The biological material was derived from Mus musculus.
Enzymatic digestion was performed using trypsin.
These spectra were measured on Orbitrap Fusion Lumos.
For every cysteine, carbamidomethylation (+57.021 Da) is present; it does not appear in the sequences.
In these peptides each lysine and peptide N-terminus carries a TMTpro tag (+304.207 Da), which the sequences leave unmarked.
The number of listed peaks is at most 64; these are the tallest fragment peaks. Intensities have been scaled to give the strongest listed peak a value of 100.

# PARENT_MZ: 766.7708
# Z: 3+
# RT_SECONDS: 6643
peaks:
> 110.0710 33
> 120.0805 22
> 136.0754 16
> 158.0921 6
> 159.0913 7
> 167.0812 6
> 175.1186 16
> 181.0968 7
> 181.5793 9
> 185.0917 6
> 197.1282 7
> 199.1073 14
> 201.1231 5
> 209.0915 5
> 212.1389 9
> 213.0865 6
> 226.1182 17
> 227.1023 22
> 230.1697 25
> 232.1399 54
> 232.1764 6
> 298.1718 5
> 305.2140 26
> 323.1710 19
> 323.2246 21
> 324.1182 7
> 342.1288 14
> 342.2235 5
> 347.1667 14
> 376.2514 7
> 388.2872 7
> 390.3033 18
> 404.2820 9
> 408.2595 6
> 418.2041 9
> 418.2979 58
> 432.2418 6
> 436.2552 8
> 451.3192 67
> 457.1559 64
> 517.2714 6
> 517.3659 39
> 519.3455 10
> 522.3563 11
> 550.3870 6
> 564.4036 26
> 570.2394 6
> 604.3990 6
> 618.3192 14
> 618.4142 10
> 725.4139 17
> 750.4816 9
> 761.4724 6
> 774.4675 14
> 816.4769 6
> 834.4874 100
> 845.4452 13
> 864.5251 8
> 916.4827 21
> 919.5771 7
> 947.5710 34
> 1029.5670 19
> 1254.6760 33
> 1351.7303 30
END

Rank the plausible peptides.
LVTTDLPPQLANLTVAN[Deamidated]GR
Match probability: 99%

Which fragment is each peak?
158.0921: y1-17, 175.1186: y1, 201.1231: internal VT, 226.1182: internal PQ, 232.1399: y2, 305.2140: intact tag, 323.1710: internal PPQ, 347.1667: y3, 390.3033: a1, 418.2041: y4, 418.2979: b1, 436.2552: internal LPPQ, 517.2714: y5, 517.3659: b2, 618.3192: y6, 618.4142: b3, 816.4769: b5-18, 834.4874: b5, 845.4452: y8, 916.4827: y9, 919.5771: a6, 947.5710: b6, 1029.5670: y10, 1254.6760: y12, 1351.7303: y13

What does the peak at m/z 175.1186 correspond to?
The peak at m/z 175.1186 belongs to y1, i.e. the last residue (R), charge 1+.

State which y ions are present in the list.
y1, y2, y3, y4, y5, y6, y8, y9, y10, y12 and y13.

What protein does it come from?
Mediator of RNA polymerase II transcription subunit 14 (Med14, A2ABV5), residues 209 to 227.

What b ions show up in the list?
b1, b2, b3, b5 and b6.